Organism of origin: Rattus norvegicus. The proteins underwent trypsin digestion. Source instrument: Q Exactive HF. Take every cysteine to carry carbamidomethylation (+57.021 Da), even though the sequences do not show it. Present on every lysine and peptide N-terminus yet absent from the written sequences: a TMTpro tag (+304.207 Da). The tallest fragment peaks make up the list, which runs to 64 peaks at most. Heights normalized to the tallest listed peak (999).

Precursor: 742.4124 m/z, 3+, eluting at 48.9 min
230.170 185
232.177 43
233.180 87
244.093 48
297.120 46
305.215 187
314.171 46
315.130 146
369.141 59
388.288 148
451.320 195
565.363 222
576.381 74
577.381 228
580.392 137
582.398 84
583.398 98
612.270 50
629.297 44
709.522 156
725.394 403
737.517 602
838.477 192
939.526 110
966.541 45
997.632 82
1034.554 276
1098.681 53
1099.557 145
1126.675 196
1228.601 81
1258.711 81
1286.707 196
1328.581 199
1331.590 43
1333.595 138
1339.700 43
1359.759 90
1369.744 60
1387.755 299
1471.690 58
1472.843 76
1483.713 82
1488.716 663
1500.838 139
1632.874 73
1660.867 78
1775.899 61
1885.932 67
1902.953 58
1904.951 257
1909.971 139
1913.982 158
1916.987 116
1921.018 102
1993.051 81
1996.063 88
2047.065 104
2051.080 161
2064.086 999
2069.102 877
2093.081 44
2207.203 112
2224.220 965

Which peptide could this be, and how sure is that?
KPYECTLCNK (0.99)

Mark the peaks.
whole tag 305.215, y1 451.320, y2 565.363, a1 709.522, y3 725.394, b1 737.517, y4 838.477, y5 939.526, b3 997.632, a4 1098.681, y6 1099.557, b4 1126.675, y7 1228.601, a5 1258.711, b5 1286.707, a6 1359.759, b6-H2O 1369.744, b6 1387.755, y9-NH3 1471.690, a7 1472.843, y9 1488.716, b7 1500.838, a8 1632.874, b8 1660.867

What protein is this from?
Zinc finger and BTB domain containing 20 (Zbtb20, D4A1U1), residues 595 to 604.

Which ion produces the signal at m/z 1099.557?
m/z 1099.557 is assigned as y6, that is, the last 6 residues (CTLCNK), charge 1+.

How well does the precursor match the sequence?
m/z calculated: 742.4128. Resulting error: -0.5 ppm.